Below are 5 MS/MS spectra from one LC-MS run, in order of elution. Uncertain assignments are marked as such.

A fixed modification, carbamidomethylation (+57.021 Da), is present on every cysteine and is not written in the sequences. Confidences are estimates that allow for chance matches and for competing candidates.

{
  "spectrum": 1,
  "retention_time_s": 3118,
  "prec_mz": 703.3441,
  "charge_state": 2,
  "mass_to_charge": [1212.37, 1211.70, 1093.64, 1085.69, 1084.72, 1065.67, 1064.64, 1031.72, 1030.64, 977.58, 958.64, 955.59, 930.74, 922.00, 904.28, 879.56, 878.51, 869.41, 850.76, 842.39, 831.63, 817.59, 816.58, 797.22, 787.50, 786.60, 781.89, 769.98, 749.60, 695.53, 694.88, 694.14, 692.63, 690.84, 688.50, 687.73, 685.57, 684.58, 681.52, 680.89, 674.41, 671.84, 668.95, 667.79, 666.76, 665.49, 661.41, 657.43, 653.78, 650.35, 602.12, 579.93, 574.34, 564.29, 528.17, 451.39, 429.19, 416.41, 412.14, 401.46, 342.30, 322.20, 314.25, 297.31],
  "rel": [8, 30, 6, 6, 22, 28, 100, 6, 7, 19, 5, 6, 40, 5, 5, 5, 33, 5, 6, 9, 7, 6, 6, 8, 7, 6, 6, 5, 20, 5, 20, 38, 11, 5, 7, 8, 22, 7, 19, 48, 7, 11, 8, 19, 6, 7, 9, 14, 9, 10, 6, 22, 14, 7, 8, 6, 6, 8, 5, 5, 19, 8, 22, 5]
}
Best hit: not identified

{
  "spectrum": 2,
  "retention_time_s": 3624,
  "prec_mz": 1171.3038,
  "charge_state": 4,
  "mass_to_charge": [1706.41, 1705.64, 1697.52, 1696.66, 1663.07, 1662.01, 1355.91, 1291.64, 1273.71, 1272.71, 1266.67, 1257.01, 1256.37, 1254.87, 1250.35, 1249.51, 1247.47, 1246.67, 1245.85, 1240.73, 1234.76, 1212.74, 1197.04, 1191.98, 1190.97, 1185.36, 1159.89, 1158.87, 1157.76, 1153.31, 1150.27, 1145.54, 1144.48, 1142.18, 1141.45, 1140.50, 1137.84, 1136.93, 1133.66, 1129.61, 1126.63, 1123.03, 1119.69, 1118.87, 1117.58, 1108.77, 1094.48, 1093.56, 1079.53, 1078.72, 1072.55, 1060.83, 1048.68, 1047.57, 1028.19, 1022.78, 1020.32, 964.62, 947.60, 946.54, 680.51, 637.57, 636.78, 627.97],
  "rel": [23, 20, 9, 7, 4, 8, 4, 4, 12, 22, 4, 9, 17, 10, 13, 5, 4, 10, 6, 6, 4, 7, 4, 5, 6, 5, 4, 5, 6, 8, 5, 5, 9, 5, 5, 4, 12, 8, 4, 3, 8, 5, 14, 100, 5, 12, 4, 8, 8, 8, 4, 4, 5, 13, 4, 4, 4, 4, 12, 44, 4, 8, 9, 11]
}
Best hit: unidentified

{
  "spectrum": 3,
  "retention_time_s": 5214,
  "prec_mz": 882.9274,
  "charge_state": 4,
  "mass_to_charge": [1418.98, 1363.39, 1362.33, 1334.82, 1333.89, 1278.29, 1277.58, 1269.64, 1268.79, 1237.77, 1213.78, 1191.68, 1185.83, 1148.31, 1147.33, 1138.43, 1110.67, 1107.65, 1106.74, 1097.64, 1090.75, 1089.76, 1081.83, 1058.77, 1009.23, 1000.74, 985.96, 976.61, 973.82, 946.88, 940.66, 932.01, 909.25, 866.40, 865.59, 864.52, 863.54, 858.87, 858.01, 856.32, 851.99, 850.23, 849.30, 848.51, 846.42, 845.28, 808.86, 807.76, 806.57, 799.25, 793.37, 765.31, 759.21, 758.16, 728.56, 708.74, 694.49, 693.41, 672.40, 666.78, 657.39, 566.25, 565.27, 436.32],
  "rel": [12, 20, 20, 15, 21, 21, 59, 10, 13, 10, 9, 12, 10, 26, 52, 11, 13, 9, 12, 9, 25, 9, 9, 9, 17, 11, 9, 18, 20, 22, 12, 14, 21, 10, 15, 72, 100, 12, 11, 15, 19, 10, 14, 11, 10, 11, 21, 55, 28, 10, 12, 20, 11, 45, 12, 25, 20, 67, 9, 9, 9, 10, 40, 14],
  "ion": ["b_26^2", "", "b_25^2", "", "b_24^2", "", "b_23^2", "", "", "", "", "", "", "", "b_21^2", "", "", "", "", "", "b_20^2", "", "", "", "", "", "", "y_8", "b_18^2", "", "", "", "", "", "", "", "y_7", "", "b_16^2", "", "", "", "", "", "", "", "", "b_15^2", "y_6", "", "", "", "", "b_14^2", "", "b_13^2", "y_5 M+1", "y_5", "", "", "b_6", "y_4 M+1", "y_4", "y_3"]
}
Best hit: LALEETGTEVKEDVVTACYALMELGIQECTR
Estimated probability: 90%
Close rivals: none
Share of listed intensity explained: 50%

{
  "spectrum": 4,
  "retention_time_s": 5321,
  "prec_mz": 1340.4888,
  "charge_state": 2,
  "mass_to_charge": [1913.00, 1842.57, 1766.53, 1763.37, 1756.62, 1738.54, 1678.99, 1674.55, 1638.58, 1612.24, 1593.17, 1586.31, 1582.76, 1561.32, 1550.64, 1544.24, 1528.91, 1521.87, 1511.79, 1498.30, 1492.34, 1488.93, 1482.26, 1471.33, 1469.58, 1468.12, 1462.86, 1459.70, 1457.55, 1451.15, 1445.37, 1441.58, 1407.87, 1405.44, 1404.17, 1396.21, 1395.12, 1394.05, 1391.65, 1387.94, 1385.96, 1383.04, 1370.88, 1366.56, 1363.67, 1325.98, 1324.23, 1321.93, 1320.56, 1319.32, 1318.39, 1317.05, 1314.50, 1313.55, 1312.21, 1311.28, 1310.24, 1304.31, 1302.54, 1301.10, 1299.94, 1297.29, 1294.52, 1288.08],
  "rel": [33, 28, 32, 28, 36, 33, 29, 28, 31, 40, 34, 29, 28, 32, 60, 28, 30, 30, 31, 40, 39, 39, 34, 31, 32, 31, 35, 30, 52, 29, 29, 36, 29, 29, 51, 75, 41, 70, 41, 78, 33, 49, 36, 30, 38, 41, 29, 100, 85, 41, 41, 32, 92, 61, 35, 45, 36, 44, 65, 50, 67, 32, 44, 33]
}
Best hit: unknown

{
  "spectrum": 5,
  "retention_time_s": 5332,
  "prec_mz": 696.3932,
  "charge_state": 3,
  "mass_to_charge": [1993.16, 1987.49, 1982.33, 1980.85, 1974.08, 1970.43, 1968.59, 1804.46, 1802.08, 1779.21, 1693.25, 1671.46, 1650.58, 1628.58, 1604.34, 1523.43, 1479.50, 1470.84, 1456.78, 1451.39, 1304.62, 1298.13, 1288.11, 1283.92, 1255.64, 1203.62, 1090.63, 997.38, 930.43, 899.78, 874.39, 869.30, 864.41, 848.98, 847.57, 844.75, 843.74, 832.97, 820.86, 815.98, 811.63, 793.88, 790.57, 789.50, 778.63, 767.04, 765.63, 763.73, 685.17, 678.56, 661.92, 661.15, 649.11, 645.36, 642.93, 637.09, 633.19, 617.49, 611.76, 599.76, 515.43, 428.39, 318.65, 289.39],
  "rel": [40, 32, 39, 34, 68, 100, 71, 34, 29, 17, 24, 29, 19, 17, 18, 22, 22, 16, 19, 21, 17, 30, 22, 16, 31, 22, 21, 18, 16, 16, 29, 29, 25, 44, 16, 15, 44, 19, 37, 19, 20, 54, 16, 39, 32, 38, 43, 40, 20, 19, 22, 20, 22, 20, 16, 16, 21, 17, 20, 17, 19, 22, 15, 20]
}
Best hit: not identified

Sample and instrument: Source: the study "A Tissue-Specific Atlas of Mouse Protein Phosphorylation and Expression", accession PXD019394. Species: Mus musculus. Experimental condition: run type: fraction series; material: brain; extract: whole proteome, in-gel tryptic digest; fraction: 6. The digesting enzyme was trypsin. Fragment spectra were generated by CID and measured on LTQ Orbitrap. Low-resolution MS/MS; allow 0.5 m/z on fragment masses.